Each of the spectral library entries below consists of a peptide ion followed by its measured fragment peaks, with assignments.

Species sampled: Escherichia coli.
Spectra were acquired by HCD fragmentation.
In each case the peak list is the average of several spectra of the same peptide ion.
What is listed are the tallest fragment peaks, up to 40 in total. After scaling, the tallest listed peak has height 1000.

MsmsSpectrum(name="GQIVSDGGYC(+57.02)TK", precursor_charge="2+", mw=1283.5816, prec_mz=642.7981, moz=[124.441, 124.447, 124.453, 124.463, 124.471, 124.479, 124.485, 124.493, 124.497, 124.505, 124.511, 124.517, 124.524, 124.539, 124.546, 124.552, 124.557, 124.576, 129.066, 136.076, 141.066, 152.034, 158.092, 169.060, 175.119, 185.165, 186.087, 213.159, 213.921, 242.149, 254.149, 299.171, 301.783, 357.187, 408.190, 685.295, 800.324, 887.355, 986.424, 1099.504], abundance=[46, 36, 70, 82, 111, 75, 161, 110, 139, 79, 45, 161, 90, 89, 104, 43, 111, 135, 87, 38, 38, 59, 46, 278, 92, 132, 1000, 53, 135, 41, 41, 304, 115, 35, 122, 145, 77, 329, 209, 86], annotation=["", "", "", "", "", "", "", "", "", "", "", "", "", "", "", "", "", "", "", "imm. Y", "", "", "a2", "b2-NH3", "", "internal IV-CO", "b2", "internal IV", "", "internal QI", "", "b3", "", "", "y3", "y6", "y7", "y8", "y9", "y10"])
Conf.: near certain